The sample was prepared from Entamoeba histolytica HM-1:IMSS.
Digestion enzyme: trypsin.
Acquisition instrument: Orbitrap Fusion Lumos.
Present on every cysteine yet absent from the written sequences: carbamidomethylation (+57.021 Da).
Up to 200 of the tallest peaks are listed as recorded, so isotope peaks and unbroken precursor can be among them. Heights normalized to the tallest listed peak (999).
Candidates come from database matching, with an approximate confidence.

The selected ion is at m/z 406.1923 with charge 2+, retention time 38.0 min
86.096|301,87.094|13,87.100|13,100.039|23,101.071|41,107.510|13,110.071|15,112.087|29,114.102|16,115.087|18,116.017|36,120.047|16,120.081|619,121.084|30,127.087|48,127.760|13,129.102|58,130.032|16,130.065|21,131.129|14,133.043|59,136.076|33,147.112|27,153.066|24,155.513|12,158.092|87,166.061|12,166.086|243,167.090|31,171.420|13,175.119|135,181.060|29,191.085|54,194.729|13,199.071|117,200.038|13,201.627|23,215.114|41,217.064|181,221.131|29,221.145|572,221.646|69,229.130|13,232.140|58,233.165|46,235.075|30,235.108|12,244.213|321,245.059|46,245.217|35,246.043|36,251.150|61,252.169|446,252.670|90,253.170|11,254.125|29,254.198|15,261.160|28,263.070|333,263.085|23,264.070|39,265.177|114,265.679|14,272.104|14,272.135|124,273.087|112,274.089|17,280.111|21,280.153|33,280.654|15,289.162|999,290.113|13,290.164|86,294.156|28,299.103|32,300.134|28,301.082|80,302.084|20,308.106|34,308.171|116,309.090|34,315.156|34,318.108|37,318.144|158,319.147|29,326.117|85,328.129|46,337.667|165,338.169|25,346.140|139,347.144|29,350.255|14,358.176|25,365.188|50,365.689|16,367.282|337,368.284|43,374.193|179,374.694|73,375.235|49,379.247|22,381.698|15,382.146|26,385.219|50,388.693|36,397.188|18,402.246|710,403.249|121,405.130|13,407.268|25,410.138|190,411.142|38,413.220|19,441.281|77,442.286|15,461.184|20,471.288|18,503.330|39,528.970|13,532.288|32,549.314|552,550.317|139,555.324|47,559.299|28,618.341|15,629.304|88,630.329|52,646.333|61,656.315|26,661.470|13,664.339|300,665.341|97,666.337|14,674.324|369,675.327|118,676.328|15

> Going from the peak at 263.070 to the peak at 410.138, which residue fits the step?
The two peaks differ by 147.068; this matches phenylalanine (F), residue mass 147.068.

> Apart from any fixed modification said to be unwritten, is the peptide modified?
Yes, oxidation on M1.

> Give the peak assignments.
y1 +R (175.119), y2 +G (232.140), y3 +G (289.162), y4 +I (402.246), y4^2+ (201.627), y5 +F (549.314), y6 +D (664.339), b2 +M(ox)D (263.070), b3 +F (410.138), y1-17 (158.092), y2-17 (215.114), y3-17 (272.135), y4-17 (385.219), y5-17 (532.288), y6-18 (646.333), b2-64 (199.071), b2-18 (245.059), b3-64 (346.140), a1 (120.047), a2 (235.075), a3 (382.146), precursor-64^2+ (374.193), precursor-18^2+ (397.188), internal-FI-28 (233.165), internal-FI (261.160), imm. L/I (86.096), imm. R-17 (112.087), imm. F (120.081), imm. L/I isotope (87.100), imm. F isotope (121.084), b2 isotope (264.070), y3 isotope (290.164), b3-64 isotope (347.144), precursor-64^2+ isotope (374.694), y4 isotope (403.249), b3 isotope (411.142), y5 isotope (550.317), y6 isotope (665.341)

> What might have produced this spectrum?
M(ox)DFIGGR
Probability: 99%

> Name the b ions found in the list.
b2 and b3.

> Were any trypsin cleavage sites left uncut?
Missed sites: 0.

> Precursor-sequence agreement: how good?
The error is +0.8 ppm relative to the theoretical m/z of 406.1920.

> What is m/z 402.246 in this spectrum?
The signal at m/z 402.246 is annotated y4: the last 4 residues (IGGR), charge 1+.